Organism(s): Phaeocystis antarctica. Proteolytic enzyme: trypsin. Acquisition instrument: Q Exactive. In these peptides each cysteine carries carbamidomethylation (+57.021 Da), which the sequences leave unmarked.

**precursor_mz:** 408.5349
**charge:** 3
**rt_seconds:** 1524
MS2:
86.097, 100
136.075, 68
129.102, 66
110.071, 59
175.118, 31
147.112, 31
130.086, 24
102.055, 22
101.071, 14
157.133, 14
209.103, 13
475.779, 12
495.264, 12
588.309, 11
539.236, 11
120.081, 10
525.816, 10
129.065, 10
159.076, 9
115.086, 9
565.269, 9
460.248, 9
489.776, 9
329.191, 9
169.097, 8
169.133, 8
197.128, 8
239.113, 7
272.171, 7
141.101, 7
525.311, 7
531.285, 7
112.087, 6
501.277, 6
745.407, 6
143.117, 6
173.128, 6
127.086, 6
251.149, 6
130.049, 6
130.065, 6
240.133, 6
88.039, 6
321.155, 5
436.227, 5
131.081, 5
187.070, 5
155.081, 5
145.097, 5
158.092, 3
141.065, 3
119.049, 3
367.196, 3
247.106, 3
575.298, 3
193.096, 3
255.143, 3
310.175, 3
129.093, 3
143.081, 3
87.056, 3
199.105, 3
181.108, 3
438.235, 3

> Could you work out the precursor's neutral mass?
Evaluating 3 × (m/z − 1.00728) gives 1222.583 Da.

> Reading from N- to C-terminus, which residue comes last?
Arginine [R].

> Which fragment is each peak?
- y1, 175.118
- y2, 272.171
- y4, 460.248
- y5, 531.285
- y6, 588.309
- b2, 239.113
- b4, 539.236
- y1-NH3, 158.092
- y2-NH3, 255.143
- imm(N), 87.056
- imm(H), 110.071
- imm(R-NH3), 112.087

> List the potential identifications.
HTWNPGASTPR
P(correct): 95%
Could also be: n/a
Probable second peptide in the scan: HAIGGEYGAGYK/3 at m/z 408.20, with y1 147.112, b2 209.103, y2 310.175, y3 367.196, b5 436.227, y4 438.235, b6 565.269